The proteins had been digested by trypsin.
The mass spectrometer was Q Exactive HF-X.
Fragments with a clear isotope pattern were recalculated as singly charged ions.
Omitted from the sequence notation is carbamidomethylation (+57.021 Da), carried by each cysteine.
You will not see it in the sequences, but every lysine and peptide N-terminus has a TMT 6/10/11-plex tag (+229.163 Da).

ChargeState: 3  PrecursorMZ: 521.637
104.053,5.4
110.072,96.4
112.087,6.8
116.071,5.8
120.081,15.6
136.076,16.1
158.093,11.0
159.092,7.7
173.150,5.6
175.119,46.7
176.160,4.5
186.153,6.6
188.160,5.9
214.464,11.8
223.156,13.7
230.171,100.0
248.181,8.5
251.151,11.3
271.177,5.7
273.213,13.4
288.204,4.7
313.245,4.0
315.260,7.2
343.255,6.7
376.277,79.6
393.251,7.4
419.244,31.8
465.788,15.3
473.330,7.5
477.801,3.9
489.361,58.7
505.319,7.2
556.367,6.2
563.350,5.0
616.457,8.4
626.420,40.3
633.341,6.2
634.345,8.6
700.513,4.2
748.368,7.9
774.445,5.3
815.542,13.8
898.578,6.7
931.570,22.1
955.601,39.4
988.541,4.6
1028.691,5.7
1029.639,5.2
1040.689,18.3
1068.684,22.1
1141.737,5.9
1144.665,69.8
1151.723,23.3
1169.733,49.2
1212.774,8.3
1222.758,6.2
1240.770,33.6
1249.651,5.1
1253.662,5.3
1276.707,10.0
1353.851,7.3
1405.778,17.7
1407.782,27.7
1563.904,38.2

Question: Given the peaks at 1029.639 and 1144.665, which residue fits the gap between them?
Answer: The gap comes to 115.026. The residue that fits is aspartate (D), residue mass 115.027.

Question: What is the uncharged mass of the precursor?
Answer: Taking the proton mass 1.00728 off the m/z and then multiplying by 3 gives 1561.889 Da.

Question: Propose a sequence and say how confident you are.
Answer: LKDDVDMLR
Assignment confidence: firm

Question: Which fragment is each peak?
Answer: imm. M (104.05) | imm. R-NH3 (112.09) | y1-NH3 (158.09) | y1 (175.12) | cleaved tag (230.17) | y2-NH3 (271.18) | y2 (288.20) | a1 (315.26) | b1 (343.26) | y3 (419.24) | b4 2+ (465.79) | y5 (633.34) | b2 (700.51) | y6 (748.37) | b3 (815.54) | b5 (1029.64) | b6 (1144.67)